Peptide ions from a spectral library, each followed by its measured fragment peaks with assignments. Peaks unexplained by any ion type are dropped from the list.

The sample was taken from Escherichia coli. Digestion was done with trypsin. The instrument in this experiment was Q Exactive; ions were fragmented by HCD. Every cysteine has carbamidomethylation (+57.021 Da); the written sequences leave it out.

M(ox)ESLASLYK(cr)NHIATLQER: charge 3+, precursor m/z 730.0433
101.07	14	Q immonium
110.07	54	H immonium
136.08	40	Y immonium
175.12	56	y1
213.09	20	b2-64
249.09	49	a2
254.15	100	int. SLA-18
259.07	35	b2-18
272.16	15	int. SLA
277.09	77	b2
300.12	13	b3-64
346.11	29	b3-18
364.12	36	b3
432.22	14	y3
459.19	14	b4-18
545.31	13	y4
639.36	19	y10^2
646.35	29	y5
717.39	81	y6
720.88	38	y11^2
777.43	19	y12^2
812.42	16	y13-17^2
820.94	49	y13^2
830.47	38	y7
856.46	53	y14^2
913.00	16	y15^2
956.52	29	y16^2
967.53	34	y8
1081.57	45	y9
1277.70	19	y10
1440.75	17	y11
Posterior probability: 99%

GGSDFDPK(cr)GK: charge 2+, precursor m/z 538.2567
101.11	1	K immonium
115.05	17	b2
120.08	29	F immonium
127.05	1	int. GS-18
129.10	30	y1-18
130.09	14	y1-17
145.06	3	int. GS
147.11	24	y1
174.09	6	a3
175.07	6	int. SD-28
184.07	8	b3-18
185.06	5	int. SD-18
186.12	3	y2-18
187.11	3	y2-17
202.08	11	b3
203.07	11	int. SD
204.13	15	y2
235.11	8	int. DF-28
263.10	6	int. DF
266.19	5	int. PK(cr)-28
294.18	21	int. PK(cr)
299.10	13	b4-18
317.11	6	b4
351.20	5	int. PK(cr)G
378.13	1	int. DFD
400.26	8	y3
409.21	5	int. DPK(cr)
446.16	2	b5-18
466.23	2	int. DPK(cr)G
479.30	6	y4-18
497.31	100	y4
556.27	1	int. FDPK(cr)
561.19	3	b6-18
594.32	2	y5-18
612.34	23	y5
759.41	23	y6
874.43	10	y7
Posterior probability: 99%

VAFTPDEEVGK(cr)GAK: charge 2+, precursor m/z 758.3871
120.08	89	F immonium
129.10	24	y1-18
130.09	12	y1-17
143.12	23	a2
147.11	24	y1
171.11	50	b2
185.09	7	int. PD-28
200.14	8	y2-18
201.12	8	y2-17
213.09	11	int. PD
218.15	15	y2
219.11	7	int. AF
221.13	21	int. FT-28
231.11	8	int. FT-18
249.12	27	int. FT
254.15	11	int. GK(cr)
275.17	12	y3
302.15	6	int. AFT-18
318.18	25	b3
320.16	10	int. AFT
342.13	5	int. PDE
401.22	6	b4-18
419.23	11	b4
471.17	8	int. PDEE
471.29	6	y4
528.31	32	y5
549.28	48	y10^2
570.24	6	int. PDEEV
599.80	12	y11^2
627.38	19	y6
664.33	8	y12-18^2
756.43	10	y7
885.47	18	y8
1000.49	18	y9
1097.55	100	y10
1198.60	13	y11
1345.67	7	y12
Posterior probability: 99%

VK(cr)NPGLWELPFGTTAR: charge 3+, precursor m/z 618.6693
269.12	4	int. NPG
288.13	3	int. WE-28
296.20	9	b2
311.17	5	int. K(cr)N
316.13	12	int. WE
375.20	20	y7^2
382.21	3	int. NPGL
410.24	12	b3
429.21	3	int. LWE
432.24	5	b7^2
454.24	4	int. PGLW
505.27	22	y5
547.29	2	b5-17
564.31	7	b5
583.29	7	int. PGLWE
652.34	23	y6
660.37	12	b6-17
677.40	27	b6
731.39	4	y7-18
732.37	5	y7-17
749.39	100	y7
846.45	6	b7-17
862.48	10	y8
975.50	4	b8-17
991.52	6	y9
992.52	11	b8
Posterior probability: 99%